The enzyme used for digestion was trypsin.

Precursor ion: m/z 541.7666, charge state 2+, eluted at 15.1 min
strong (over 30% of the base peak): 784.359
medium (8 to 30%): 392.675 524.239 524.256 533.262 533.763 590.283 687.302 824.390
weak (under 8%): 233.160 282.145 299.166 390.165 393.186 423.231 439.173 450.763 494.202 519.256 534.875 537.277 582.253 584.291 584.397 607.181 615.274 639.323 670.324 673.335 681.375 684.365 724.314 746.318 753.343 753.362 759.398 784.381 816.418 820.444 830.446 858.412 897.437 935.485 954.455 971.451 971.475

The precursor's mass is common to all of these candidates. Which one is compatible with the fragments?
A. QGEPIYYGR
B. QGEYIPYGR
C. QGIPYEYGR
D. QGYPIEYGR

The answer is C. In terms of matched b and y ions, the counts are 2 for A, 2 for B, 6 for C and 3 for D.

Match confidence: confident, 99%
Peak assignments: 282.145 [b3-17]; 299.166 [b3]; 392.675 [y6^2]; 524.239 [y4]; 687.302 [y5]; 784.359 [y6]; 897.437 [y7]; 954.455 [y8]